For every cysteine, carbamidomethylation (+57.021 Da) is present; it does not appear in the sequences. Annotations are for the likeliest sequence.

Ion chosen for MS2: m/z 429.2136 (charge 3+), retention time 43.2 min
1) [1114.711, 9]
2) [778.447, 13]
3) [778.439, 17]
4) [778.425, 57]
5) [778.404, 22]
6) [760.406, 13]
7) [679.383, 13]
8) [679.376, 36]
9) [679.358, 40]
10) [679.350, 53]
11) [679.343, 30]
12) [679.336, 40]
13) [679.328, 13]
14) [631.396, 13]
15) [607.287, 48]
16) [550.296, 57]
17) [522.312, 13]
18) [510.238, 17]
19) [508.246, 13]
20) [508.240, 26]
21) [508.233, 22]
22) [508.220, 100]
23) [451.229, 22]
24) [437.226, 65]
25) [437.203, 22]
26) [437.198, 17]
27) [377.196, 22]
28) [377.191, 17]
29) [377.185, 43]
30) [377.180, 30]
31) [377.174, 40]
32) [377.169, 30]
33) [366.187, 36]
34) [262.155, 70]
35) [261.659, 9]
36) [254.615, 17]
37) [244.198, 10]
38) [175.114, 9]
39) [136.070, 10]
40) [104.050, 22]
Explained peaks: 262.155 is y2 +SR, 377.180 is y3 +D, 508.220 is y4 +M, 254.615 is y4(2+), 607.287 is y5 +V, 550.296 is b5, 679.343 is b6 +E, 778.404 is b7 +V, 760.406 is b7-18, 451.229 is HALE internal, 104.050 is imm. M
Possible peptides:
#1 DIHALEVMDSR (0.99)
Formula: C53H88N16O19S
Precursor mass error: +4.5 ppm
Backbone bonds with an ion: 5 of 10
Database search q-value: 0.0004
Precursor neutral mass: 1284.619 Da

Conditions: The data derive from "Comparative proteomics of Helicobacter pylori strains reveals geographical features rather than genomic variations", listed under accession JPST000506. The sample: organism: Helicobacter pylori. The proteins were cleaved with trypsin.